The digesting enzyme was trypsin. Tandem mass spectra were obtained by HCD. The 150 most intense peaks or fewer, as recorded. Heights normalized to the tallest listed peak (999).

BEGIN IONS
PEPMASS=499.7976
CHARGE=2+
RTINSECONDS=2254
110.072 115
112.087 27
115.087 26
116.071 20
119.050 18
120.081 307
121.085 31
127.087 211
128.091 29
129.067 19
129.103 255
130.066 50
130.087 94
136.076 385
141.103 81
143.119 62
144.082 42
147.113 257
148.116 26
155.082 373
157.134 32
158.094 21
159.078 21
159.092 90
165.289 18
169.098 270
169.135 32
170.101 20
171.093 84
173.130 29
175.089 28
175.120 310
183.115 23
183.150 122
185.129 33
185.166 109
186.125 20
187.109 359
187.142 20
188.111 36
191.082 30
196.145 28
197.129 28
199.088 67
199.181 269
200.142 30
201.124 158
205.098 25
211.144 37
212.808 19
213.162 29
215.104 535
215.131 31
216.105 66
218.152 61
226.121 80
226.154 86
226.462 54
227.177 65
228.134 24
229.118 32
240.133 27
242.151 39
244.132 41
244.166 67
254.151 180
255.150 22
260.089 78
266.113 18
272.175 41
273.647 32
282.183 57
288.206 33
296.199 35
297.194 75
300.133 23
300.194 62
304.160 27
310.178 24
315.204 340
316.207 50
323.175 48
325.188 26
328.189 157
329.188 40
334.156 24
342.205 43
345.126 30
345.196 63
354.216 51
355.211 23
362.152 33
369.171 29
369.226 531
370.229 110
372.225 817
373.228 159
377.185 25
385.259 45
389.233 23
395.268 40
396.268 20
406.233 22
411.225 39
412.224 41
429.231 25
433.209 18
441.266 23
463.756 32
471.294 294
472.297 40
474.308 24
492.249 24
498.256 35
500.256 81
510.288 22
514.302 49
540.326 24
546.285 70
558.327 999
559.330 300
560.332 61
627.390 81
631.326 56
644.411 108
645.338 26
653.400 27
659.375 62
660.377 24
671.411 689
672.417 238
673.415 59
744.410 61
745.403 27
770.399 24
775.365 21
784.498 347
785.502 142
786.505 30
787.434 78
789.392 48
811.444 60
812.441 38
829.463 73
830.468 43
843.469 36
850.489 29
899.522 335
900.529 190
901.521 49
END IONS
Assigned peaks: 147.113 y1 +K, 218.152 y2 +A, 315.204 y3 +P, 372.225 y4 +G, 471.294 y5 +V, 558.327 y6 +S, 671.411 y7 +I, 784.498 y8 +I, 899.522 y9 +D, 215.104 b2 +VD, 328.189 b3 +I, 129.103 y1-H2O, 130.087 y1-NH3, 200.142 y2-H2O, 201.124 y2-NH3, 297.194 y3-H2O, 354.216 y4-H2O, 653.400 y7-H2O, 310.178 b3-H2O, 187.109 a2, 300.194 a3, 127.087 internal GP-CO, 141.103 internal PA-CO, 155.082 internal GP, 169.098 internal PA, 199.181 internal II-CO, 226.121 internal GPA, 227.177 internal II, 229.118 internal DI, 244.132 internal SVG, 254.151 internal VGP, 325.188 internal VGPA, 342.205 internal DII, 128.091 internal GP-CO isotope, 148.116 y1 isotope, 170.101 internal PA isotope, 188.111 a2 isotope, 216.105 b2 isotope, 316.207 y3 isotope, 329.188 b3 isotope, 373.228 y4 isotope, 472.297 y5 isotope, 559.330 y6 isotope, 560.332 y6 2nd isotope, 672.417 y7 isotope, 673.415 y7 2nd isotope, 785.502 y8 isotope, 786.505 y8 2nd isotope, 900.529 y9 isotope
Peptide call: VDIISVGPAK
Assignment confidence: about even
Other contenders: VDILSVGPAK, about even
The I/L forms fit the peaks equally well.